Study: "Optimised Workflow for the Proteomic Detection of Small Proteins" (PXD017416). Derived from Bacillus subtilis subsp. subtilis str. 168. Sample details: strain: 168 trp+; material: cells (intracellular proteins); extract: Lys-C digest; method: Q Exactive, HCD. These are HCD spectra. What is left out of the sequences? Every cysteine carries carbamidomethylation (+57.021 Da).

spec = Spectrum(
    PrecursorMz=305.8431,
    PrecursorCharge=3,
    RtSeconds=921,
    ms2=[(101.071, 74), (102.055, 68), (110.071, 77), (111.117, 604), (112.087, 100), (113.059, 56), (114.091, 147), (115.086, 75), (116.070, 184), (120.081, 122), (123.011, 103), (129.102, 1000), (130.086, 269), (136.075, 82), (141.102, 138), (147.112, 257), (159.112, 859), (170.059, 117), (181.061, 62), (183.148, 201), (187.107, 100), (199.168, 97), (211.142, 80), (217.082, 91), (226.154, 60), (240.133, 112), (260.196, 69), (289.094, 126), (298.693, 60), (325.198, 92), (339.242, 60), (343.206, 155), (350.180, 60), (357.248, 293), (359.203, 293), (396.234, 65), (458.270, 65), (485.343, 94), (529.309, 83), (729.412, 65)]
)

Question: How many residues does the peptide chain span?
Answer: Length: 8 residues.

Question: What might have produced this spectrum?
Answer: SVDEKPIK
Posterior probability: 99%

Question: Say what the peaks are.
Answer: 147.11 y1 | 260.20 y2 | 357.25 y3 | 485.34 y4 | 729.41 y6 | 187.11 b2 | 129.10 y1-H2O | 130.09 y1-NH3 | 298.69 y5-H2O^2 | 159.11 a2 | 102.06 immonium E